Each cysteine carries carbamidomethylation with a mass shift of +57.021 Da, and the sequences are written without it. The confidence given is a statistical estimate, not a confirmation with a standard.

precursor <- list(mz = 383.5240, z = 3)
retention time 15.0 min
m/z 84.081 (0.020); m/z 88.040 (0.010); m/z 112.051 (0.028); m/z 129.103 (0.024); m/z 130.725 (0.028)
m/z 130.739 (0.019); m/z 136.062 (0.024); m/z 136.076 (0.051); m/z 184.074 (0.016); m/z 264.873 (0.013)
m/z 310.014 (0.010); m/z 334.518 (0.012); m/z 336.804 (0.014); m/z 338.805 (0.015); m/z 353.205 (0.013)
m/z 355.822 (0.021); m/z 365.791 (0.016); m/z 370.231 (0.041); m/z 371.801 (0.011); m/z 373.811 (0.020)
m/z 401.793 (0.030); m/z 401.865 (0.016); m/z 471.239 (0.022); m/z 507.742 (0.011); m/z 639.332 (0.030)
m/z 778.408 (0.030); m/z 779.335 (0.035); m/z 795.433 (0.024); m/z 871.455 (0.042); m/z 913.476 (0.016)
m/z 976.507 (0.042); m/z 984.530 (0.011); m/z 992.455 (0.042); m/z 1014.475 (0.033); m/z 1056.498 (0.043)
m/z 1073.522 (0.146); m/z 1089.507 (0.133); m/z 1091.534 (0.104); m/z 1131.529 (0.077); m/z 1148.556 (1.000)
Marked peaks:
779.335  y7
992.455  y9 +GR
370.231  b3 +RGR
639.332  b6 +PGD
795.433  b7 +R
1073.522  b9 +YD
353.205  b3-NH3
778.408  b7-NH3
471.239  b8-NH3^2
1056.498  b9-NH3
1148.556  p
88.040  imm D
136.076  imm Y
Proposed sequence: RGRPGDRYDG (0.99)
PTMs: none
Molecular formula: C46H73N19O16
Calculated mass: 1147.5483 Da
Error: +1.7 ppm
Share of listed intensity explained: 65%
Backbone bonds with an ion: 5 of 9
Taxon: Homo sapiens
Measured neutral mass: 1147.550 Da

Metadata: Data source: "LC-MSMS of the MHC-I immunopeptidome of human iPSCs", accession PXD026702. Derived from Homo sapiens. Proteolytic digestion was not part of the sample preparation. MS used: Q Exactive HF.